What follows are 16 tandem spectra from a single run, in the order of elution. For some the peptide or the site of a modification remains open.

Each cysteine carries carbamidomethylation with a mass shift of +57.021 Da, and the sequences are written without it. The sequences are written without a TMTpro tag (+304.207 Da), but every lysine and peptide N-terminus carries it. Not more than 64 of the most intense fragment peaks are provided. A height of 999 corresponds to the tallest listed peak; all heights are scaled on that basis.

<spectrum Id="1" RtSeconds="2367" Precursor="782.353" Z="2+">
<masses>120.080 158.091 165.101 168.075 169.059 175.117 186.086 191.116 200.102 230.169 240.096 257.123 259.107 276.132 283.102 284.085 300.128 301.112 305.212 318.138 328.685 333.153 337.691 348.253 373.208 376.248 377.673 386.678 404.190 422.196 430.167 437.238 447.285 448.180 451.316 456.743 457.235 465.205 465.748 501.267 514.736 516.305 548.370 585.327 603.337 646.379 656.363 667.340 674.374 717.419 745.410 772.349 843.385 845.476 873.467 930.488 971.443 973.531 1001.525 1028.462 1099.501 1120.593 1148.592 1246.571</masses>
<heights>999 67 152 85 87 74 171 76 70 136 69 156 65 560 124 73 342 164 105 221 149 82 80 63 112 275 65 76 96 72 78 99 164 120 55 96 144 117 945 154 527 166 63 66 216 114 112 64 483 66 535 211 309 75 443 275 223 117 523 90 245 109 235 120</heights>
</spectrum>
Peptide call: AAS[Phospho]SAAQGAFQGN
Confidence in the match: high, 85%
Other possibilities: AASS[Phospho]AAQGAFQGN, very low, 10%
Annotated peaks, taking the likeliest candidate:
120.080	F immonium
158.091	QG-28 internal
186.086	QG internal
200.102	AQ internal
257.123	AQG internal
276.132	FQ internal
300.128	y3-18
301.112	y3-17
305.212	cleaved tag
318.138	y3
333.153	FQG internal
348.253	a1
376.248	b1
404.190	QGAF internal
447.285	b2
448.180	y4-17
465.205	y4
516.305	b3-98
603.337	b4-98
674.374	b5-98
745.410	b6-98
772.349	b5
843.385	b6
873.467	b7-98
930.488	b8-98
971.443	b7
1001.525	b9-98
1028.462	b8
1099.501	b9
1148.592	b10-98
1246.571	b10

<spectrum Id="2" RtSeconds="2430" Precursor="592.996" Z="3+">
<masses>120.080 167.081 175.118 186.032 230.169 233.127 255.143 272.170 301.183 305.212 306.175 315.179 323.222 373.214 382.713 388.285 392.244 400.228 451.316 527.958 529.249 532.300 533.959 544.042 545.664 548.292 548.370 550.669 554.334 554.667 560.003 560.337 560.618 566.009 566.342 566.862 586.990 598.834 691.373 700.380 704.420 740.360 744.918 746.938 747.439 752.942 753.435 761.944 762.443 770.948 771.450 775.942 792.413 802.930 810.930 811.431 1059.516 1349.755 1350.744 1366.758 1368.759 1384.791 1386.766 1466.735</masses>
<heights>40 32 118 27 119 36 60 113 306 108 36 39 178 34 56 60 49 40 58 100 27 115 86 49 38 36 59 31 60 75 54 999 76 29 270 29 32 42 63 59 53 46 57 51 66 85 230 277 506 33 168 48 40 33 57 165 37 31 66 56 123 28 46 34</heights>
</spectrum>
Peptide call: SS[Phospho]SVKNITPR
Confidence in the match: low, 50%
Other possibilities: SSS[Phospho]VKNITPR, low, 40%; S[Phospho]SSVKNITPR, very low, 5%
Annotated peaks, taking the likeliest candidate:
175.118	y1
255.143	y2-17
272.170	y2
305.212	cleaved tag
373.214	y3
392.244	b1
548.292	b3-98
560.337	precursor-98^3
586.990	precursor-18^3
704.420	b8-98^2
752.942	b9-98^2
1386.766	b7-18

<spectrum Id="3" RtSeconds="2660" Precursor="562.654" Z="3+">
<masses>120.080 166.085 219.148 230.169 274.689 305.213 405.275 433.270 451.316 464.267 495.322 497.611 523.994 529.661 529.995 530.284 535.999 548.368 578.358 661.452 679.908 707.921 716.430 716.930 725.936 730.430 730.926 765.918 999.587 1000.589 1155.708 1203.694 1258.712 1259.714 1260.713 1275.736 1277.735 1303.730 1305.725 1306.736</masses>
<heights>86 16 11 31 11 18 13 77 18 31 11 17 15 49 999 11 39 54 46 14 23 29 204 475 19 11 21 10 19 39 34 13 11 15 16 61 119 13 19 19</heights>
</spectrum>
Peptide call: QPS[Phospho]ATRLPK
Confidence in the match: high, 95%
Other possibilities: none found
Annotated peaks:
274.689	y2^2
305.213	cleaved tag
405.275	a1
433.270	b1
451.316	y1
464.267	b6-98^2
495.322	y6^2
529.995	precursor-98^3
548.368	y2
578.358	y8-98^2
661.452	y3
1155.708	y8-98

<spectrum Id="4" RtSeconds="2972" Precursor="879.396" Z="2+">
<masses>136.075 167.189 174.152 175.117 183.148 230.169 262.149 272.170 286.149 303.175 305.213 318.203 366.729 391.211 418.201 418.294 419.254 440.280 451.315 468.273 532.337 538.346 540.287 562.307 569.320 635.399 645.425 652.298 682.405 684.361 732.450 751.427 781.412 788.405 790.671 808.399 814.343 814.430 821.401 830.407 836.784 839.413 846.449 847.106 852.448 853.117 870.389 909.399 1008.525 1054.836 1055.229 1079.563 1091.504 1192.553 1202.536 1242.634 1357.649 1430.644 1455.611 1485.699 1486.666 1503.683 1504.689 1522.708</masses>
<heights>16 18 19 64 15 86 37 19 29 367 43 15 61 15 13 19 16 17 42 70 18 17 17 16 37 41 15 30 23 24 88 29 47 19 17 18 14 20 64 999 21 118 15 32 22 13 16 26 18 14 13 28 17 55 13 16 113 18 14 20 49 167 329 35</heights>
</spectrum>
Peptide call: YTIS[Phospho]QEAYDQR
Confidence in the match: very high, 99%
Other possibilities: none found
Annotated peaks:
136.075	Y immonium
175.117	y1
286.149	y2-17
303.175	y2
305.213	cleaved tag
418.201	y3
440.280	a1
468.273	b1
569.320	b2
652.298	y5
682.405	b3
751.427	b4-98
830.407	precursor-98^2
870.389	precursor-18^2
909.399	y7
1008.525	b6-98
1079.563	b7-98
1091.504	y9-98
1192.553	y10-98
1357.649	b9-98
1455.611	b9
1485.699	b10-98

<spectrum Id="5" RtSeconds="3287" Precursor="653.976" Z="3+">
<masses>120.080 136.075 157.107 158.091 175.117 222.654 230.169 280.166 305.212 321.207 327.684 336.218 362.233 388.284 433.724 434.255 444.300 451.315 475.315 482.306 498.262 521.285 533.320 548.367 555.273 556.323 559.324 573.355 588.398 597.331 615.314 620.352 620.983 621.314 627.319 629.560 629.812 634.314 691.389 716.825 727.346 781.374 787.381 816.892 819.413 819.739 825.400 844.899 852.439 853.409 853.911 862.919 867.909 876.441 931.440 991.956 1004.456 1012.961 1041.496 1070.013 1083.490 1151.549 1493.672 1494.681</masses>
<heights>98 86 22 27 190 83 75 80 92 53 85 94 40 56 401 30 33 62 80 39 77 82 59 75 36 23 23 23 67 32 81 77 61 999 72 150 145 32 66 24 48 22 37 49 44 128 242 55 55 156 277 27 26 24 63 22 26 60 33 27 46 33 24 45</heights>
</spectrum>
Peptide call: SEVAAGGGS[Phospho]WDDRLR
Confidence in the match: high, 90%
Other possibilities: none found
Annotated peaks:
157.107	y1-18
158.091	y1-17
175.117	y1
222.654	y3^2
280.166	y4^2
305.212	cleaved tag
444.300	y3
521.285	b2
559.324	y4
620.352	b3
621.314	precursor-98^3
691.389	b4

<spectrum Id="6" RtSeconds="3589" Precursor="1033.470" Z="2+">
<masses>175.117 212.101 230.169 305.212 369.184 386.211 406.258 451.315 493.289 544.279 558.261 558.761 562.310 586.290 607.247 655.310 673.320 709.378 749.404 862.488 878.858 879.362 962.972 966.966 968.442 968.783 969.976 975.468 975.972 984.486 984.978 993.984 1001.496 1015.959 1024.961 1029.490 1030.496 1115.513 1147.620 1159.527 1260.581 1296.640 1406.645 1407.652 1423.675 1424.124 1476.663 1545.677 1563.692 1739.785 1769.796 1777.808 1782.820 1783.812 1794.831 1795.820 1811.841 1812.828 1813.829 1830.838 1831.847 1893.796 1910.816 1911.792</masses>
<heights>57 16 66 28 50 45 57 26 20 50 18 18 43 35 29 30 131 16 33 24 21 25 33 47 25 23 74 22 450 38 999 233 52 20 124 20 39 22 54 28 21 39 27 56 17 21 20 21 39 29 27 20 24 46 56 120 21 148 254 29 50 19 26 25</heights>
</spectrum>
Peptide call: TSS[Phospho]FTEQLDEGTPNR
Confidence in the match: high, 95%
Other possibilities: none found
Annotated peaks:
175.117	y1
305.212	cleaved tag
369.184	y3-17
386.211	y3
406.258	b1
493.289	b2
544.279	y5
562.310	b3-98
655.310	y6-18
673.320	y6
709.378	b4-98
984.486	precursor-98^2
1029.490	y9
1260.581	b8-18
1406.645	y12

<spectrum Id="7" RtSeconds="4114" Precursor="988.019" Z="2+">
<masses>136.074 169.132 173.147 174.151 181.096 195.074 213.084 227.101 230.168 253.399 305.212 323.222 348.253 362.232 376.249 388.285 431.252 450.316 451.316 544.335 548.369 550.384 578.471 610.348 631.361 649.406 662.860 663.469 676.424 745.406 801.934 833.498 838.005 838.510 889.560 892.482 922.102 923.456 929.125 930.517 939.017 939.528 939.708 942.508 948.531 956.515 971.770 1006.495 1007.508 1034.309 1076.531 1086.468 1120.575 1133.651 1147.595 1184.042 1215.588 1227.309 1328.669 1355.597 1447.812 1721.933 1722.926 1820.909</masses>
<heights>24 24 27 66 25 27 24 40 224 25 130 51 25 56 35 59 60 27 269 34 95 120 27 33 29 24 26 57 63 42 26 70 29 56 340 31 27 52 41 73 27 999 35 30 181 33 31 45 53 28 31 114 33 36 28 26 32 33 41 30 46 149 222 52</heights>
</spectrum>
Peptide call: GS[Phospho]LSNAGDPEIVK
Confidence in the match: high, 85%
Other possibilities: GSLS[Phospho]NAGDPEIVK, very low, 10%
Annotated peaks, taking the likeliest candidate:
305.212	cleaved tag
362.232	b1
431.252	b2-98
451.316	y1
544.335	b3-98
550.384	y2
631.361	b4-98
663.469	y3
745.406	b5-98
889.560	y5
1086.468	b8

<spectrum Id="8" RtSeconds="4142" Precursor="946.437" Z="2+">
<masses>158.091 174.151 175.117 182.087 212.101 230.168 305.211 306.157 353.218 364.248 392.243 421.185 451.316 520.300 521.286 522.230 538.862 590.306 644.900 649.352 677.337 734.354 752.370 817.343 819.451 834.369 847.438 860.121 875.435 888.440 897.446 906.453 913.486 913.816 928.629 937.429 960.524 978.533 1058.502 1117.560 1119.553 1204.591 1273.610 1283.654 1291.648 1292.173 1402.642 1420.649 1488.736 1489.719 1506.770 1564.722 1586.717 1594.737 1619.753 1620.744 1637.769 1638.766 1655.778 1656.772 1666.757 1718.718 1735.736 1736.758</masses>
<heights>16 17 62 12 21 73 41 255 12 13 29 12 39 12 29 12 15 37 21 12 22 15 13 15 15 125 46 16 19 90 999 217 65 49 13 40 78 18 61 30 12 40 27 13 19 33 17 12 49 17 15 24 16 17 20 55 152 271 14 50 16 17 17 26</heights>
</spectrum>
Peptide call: SES[Phospho]SGILPNTTDMR
Confidence in the match: very high, 98%
Other possibilities: none found
Annotated peaks:
158.091	y1-17
175.117	y1
212.101	PN internal
305.211	cleaved tag
306.157	y2
364.248	a1
392.243	b1
421.185	y3
521.286	b2
522.230	y4
590.306	b3-98
677.337	b4-98
734.354	b5-98
817.343	y7-17
834.369	y7
847.438	b6-98
897.446	precursor-98^2
937.429	precursor-18^2
960.524	b7-98
1058.502	b7
1117.560	y10
1204.591	y11
1273.610	y12-98
1402.642	y13-98
1488.736	b12-98
1586.717	b12

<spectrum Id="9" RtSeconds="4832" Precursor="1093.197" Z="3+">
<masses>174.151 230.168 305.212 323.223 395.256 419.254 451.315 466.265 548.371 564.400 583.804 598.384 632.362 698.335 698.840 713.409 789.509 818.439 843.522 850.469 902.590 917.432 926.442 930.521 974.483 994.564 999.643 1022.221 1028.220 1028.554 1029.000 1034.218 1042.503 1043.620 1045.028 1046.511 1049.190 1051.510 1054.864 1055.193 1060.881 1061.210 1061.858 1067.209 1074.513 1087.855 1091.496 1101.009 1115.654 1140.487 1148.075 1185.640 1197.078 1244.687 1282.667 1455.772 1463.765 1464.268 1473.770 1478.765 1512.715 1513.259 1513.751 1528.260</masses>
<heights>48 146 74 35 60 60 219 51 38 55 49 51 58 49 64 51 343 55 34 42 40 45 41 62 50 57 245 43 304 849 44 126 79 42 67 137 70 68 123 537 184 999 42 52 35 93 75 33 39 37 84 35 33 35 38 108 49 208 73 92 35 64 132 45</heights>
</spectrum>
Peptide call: NVNANLLAEAGTS[Phospho]QDGGDAGTSHDFK
Confidence in the match: low, 60%
Other possibilities: NVNANLLAEAGT[Phospho]SQDGGDAGTSHDFK, very low, 20%
Annotated peaks, taking the likeliest candidate:
305.212	cleaved tag
419.254	b1
451.315	y1
583.804	y8^2
598.384	y2
632.362	b3
698.335	y11^2
698.840	y11^2 13C
713.409	y3
850.469	y4
930.521	b6
1043.620	b7
1455.772	b12-17

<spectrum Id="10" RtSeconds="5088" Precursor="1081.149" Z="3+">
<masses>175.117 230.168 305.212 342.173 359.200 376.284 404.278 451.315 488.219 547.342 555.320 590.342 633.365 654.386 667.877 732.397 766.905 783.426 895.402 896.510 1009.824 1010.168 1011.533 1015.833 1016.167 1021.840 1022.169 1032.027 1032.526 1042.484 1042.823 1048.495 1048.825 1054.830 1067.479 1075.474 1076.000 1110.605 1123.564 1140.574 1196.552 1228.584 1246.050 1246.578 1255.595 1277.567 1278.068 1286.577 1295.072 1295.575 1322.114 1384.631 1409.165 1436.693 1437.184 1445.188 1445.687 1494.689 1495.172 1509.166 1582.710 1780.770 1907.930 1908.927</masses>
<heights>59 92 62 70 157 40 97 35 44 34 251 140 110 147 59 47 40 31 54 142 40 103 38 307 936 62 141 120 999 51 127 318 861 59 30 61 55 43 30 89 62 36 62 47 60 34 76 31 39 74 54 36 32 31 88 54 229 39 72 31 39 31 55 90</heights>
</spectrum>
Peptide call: VADAKGDS[Phospho]ES[Phospho]EEDEDLEVPVPSR
Confidence in the match: very high, 99%
Other possibilities: none found
Annotated peaks:
175.117	y1
305.212	cleaved tag
342.173	y3-17
359.200	y3
376.284	a1
404.278	b1
547.342	b5^2
555.320	y5
590.342	b3
633.365	b7^2
654.386	y6
667.877	b8-98^2
732.397	b9-98^2
783.426	y7
896.510	y8
1011.533	y9
1048.495	precursor-98^3
1048.825	precursor-98^3 13C
1075.474	precursor-17^3
1140.574	y10
1255.595	y11
1277.567	y20-98^2
1278.068	y20-98^2 13C
1295.072	b18-98^2
1295.575	b18-98^2 13C
1384.631	y12
1582.710	y14-98

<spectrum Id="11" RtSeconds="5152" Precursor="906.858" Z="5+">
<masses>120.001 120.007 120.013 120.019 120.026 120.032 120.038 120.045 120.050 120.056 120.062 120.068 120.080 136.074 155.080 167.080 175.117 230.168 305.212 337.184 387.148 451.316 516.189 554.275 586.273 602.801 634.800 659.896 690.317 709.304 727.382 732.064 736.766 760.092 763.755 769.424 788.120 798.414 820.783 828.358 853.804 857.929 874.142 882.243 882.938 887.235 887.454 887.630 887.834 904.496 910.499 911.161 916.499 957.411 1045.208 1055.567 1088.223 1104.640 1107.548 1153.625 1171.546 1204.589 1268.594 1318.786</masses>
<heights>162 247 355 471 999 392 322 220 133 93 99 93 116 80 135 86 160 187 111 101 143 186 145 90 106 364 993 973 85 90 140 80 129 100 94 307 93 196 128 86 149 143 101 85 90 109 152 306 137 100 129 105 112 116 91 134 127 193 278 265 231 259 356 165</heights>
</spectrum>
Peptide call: NS[Phospho]PVTKTPPRDLPTIPGVTSPSSDEPPM[Oxidation]EASQSHLR
Confidence in the match: moderate, 80%
Other possibilities: NSPVTKT[Phospho]PPRDLPTIPGVTSPSSDEPPM[Oxidation]EASQSHLR, very low, 5%
Annotated peaks, taking the likeliest candidate:
175.117	y1
305.212	cleaved tag
387.148	PSSD internal
516.189	PSSDE internal
554.275	y10-64^2
586.273	y10^2
602.801	y11-64^2
634.800	y11^2
659.896	b7-98^2
690.317	y12-18^2
727.382	y6
769.424	b15^3
798.414	y7
820.783	b17^3
853.804	b18^3
916.499	b20^3
1045.208	b24^3
1088.223	b25^3
1104.640	b15-98^2
1107.548	y10-64
1153.625	b15^2
1171.546	y10
1204.589	y11-64
1268.594	y11
1318.786	b7-98

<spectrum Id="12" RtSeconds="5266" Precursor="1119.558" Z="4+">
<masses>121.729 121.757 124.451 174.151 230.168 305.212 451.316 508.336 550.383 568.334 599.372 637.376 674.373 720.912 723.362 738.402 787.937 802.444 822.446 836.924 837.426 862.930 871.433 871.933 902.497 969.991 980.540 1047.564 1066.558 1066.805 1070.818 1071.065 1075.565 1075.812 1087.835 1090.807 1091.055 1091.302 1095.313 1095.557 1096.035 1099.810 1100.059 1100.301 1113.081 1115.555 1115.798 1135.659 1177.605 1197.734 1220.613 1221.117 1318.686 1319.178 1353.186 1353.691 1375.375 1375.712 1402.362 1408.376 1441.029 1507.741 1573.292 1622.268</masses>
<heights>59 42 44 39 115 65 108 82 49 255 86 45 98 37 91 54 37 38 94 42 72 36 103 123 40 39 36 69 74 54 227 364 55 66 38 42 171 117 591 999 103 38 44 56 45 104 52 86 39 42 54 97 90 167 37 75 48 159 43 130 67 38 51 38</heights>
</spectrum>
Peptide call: SGKQGS[Phospho]PDQVS[Phospho]PVSEMTSTSLYQDKQEGK
Confidence in the match: high, 85%
Other possibilities: S[Phospho]GKQGSPDQVS[Phospho]PVSEMTSTSLYQDKQEGK, very low, 10%
Annotated peaks, taking the likeliest candidate:
305.212	cleaved tag
451.316	y1
508.336	y2
568.334	b6-98^2
599.372	y5^2
637.376	y3
674.373	b8-98^2
720.912	y7^2
723.362	b8^2
738.402	b9-98^2
787.937	b10-98^2
802.444	y8^2
836.924	b10^2
837.426	b10^2 13C
871.433	b11-98^2
871.933	b11-98^2 13C
902.497	y10^2
1135.659	b6-98
1197.734	y5
1220.613	y16^2
1221.117	y16^2 13C
1318.686	y18^2
1319.178	y18^2 13C
1353.186	y19-98^2
1353.691	y19-98^2 13C

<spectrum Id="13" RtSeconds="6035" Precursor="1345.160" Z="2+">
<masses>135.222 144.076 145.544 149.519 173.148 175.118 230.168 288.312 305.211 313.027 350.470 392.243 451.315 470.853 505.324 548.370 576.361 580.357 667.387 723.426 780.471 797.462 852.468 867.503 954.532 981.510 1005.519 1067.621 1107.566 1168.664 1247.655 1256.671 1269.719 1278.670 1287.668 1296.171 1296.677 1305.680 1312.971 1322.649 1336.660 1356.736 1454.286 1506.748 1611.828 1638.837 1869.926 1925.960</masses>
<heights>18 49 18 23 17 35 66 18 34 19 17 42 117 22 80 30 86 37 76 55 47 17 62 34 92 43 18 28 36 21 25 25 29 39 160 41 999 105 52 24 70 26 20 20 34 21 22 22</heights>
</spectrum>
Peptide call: SLAFEEGS[Phospho]QSTTISSLSEK
Confidence in the match: high, 95%
Other possibilities: none found
Annotated peaks:
305.211	cleaved tag
392.243	b1
451.315	y1
505.324	b2
548.370	a3
576.361	b3
580.357	y2
667.387	y3
723.426	b4
780.471	y4
852.468	b5
867.503	y5
954.532	y6
981.510	b6
1067.621	y7
1168.664	y8
1269.719	y9
1296.171	precursor-98^2
1322.649	b10-98
1336.660	precursor-17^2
1356.736	y10

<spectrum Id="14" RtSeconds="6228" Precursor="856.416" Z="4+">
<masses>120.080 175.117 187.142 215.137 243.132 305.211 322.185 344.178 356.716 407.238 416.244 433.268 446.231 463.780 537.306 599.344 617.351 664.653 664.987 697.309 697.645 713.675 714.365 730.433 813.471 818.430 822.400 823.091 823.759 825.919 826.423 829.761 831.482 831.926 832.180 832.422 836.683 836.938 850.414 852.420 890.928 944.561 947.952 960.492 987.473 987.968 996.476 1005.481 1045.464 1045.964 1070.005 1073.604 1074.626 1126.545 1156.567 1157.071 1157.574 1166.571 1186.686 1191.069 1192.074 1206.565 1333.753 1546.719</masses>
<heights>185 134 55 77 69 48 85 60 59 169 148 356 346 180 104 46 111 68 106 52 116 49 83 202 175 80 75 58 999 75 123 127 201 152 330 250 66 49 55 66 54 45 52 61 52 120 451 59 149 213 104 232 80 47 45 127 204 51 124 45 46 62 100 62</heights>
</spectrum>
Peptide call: QPSLTLELFPNHTDNLNSSQRLS[Phospho]PSSR
Confidence in the match: low, 60%
Other possibilities: QPSLTLELFPNHTDNLNSS[Phospho]QRLSPSSR, very low, 15%; QPSLTLELFPNHTDNLNS[Phospho]SQRLSPSSR, very low, 10%
Annotated peaks, taking the likeliest candidate:
120.080	F immonium
175.117	y1
187.142	LT-28 internal
215.137	LT internal
243.132	LE internal
305.211	cleaved tag
344.178	TLE internal
433.268	b1
446.231	y4
599.344	b3-18
617.351	b3
697.309	y18^3
697.645	y18^3 13C
714.365	y13-98^2
730.433	b4
813.471	b5-18
822.400	y15-98^2
831.482	b5
831.926	precursor-98^4
832.180	precursor-98^4 13C
890.928	y16-98^2
944.561	b6
947.952	y17-98^2
996.476	y18-98^2
1045.464	y18^2
1045.964	y18^2 13C
1070.005	y19-98^2
1073.604	b7
1126.545	y20-98^2
1186.686	b8
1191.069	y21-98^2
1333.753	b9

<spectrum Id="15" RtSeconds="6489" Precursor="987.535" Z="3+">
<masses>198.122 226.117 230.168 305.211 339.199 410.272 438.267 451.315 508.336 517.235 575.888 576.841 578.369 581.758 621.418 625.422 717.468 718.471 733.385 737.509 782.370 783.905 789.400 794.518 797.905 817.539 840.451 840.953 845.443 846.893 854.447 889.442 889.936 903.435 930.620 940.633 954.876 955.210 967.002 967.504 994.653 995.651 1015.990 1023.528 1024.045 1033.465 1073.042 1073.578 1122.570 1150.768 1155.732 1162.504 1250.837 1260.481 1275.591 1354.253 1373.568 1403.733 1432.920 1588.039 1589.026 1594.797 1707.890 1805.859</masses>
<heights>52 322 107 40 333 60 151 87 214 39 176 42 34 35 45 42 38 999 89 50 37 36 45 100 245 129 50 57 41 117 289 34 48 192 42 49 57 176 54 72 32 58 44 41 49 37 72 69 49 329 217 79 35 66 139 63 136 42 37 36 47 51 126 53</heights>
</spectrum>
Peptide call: ATNES[Phospho]EDEIPQLVPIGKK
Confidence in the match: moderate, 80%
Other possibilities: AT[Phospho]NESEDEIPQLVPIGKK, very low, 10%
Annotated peaks, taking the likeliest candidate:
305.211	cleaved tag
339.199	IPQ internal
438.267	PQLV internal
451.315	y1
575.888	y5^2
625.422	y6^2
789.400	b5-98
794.518	y9^2
940.633	y3
954.876	precursor-98^3
955.210	precursor-98^3 13C
1033.465	b7-98
1150.768	y5
1162.504	b8-98
1260.481	b8
1275.591	b9-98
1373.568	b9
1588.039	y9

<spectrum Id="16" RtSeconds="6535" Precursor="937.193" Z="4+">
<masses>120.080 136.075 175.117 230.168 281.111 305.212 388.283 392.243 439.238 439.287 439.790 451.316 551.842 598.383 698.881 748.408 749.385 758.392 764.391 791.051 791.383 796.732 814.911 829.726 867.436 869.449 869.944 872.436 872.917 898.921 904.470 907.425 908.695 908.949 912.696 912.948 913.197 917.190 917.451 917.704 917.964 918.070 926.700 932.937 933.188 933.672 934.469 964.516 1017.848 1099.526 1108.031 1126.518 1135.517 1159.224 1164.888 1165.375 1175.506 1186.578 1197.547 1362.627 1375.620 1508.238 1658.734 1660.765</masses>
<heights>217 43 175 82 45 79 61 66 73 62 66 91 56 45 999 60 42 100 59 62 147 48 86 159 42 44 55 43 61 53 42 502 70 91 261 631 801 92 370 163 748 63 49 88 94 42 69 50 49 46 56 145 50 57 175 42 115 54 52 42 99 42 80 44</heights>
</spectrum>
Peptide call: SVQEGENPDDGVRGS[Phospho]PPEDYRLGQVASSLFR
Confidence in the match: high, 90%
Other possibilities: none found
Annotated peaks:
120.080	F immonium
136.075	Y immonium
175.117	y1
305.212	cleaved tag
392.243	b1
698.881	y12^2
748.408	b4
791.051	y21^3
791.383	y21^3 13C
869.449	y15^2
869.944	y15^2 13C
872.917	b14^2
907.425	b15-98^2
908.949	y16-18^2
912.696	precursor-98^4
912.948	precursor-98^4 13C
913.197	precursor-98^4 13C2
917.451	b6-17
917.964	y16^2
932.937	precursor-17^4
933.188	precursor-17^4 13C
934.469	b6
964.516	y9
1099.526	y19-17^2
1108.031	y19^2
1126.518	b19-98^2
1175.506	b19^2
1375.620	b10

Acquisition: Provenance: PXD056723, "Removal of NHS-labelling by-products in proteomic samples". The study covers Homo sapiens and Bos taurus. Sample details: strain: Expi293; material: cell line tryptic peptides; treatment: pooled quench conditions; extract: phosphopeptide enriched (Zr IMAC); pooled channels: Tris, hydroxylamine, methylamine quench. The peptides come from proteins digested with trypsin. Instrument: Orbitrap Ascend (fragmentation by HCD).